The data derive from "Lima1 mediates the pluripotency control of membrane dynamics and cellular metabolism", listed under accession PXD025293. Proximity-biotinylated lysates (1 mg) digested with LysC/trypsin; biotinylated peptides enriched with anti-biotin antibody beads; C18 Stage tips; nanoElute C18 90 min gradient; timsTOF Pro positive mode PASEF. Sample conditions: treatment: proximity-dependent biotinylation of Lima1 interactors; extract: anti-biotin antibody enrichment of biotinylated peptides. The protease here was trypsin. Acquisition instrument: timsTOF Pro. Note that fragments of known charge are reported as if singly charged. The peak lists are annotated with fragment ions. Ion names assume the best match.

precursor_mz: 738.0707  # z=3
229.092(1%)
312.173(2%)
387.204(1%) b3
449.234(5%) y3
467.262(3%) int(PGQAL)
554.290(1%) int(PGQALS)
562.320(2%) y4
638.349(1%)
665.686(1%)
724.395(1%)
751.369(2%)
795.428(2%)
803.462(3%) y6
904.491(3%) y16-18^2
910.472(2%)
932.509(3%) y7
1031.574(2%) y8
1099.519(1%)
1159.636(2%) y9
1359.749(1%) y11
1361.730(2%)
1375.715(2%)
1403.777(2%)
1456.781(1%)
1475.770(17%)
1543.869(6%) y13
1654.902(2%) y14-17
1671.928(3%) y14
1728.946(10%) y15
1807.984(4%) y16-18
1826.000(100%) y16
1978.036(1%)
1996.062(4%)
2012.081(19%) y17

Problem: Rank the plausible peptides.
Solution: SLWPGQALSLQVEQLLHHR
Match confidence: 0.99
Lower-ranked matches: none

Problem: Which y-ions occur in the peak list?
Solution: y3, y4, y6, y7, y8, y9, y11, y13, y14, y15, y16 and y17.

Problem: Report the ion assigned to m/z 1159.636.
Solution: The peak at m/z 1159.636 is the ion y9, which here means the last 9 residues (QVEQLLHHR), charge 1+.